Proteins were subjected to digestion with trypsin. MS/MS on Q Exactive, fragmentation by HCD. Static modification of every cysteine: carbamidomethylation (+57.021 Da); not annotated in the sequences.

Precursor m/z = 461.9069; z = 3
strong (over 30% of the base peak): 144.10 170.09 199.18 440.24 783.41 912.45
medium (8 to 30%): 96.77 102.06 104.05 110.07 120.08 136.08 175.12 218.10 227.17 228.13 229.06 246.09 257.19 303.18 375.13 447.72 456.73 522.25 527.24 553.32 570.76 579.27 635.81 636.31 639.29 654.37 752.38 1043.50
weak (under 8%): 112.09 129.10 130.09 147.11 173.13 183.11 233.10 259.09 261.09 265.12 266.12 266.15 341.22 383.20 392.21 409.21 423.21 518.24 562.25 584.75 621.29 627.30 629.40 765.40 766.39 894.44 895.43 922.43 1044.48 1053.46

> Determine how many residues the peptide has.
Its length is 11 residues.

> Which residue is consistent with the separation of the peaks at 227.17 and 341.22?
The spacing of 114.05 matches asparagine (N), whose residue mass is 114.04.

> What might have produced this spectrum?
  LLNMEETLHQR, 99%

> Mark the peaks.
199.18,a_2
912.45,y_7
783.41,y_6
440.24,y_3
654.37,y_5
579.27,y_9++
218.10,int. NM-CO
303.18,y_2
227.17,b_2
175.12,y_1
522.25,y_8++
246.09,int. NM
553.32,y_4
228.13,int. LN
570.76,y_9-NH3++
456.73,y_7++
104.05,immonium M
102.06,immonium E
375.13,int. NME
447.72,y_7-H2O++
110.07,immonium H
636.31,y_10++ iso1
635.81,y_10++
233.10,int. ME-CO
765.40,y_6-H2O
261.09,int. ME
894.44,y_7-H2O
895.43,y_7-NH3
627.30,y_10-NH3++
341.22,b_3
392.21,y_6++
266.12,int. HQ
259.09,int. EE
383.20,y_6-H2O++
423.21,y_3-NH3
112.09,immonium R-NH3

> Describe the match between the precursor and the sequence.
The expected m/z is 461.9065, making the error +0.9 ppm.

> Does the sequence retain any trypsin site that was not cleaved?
It has none.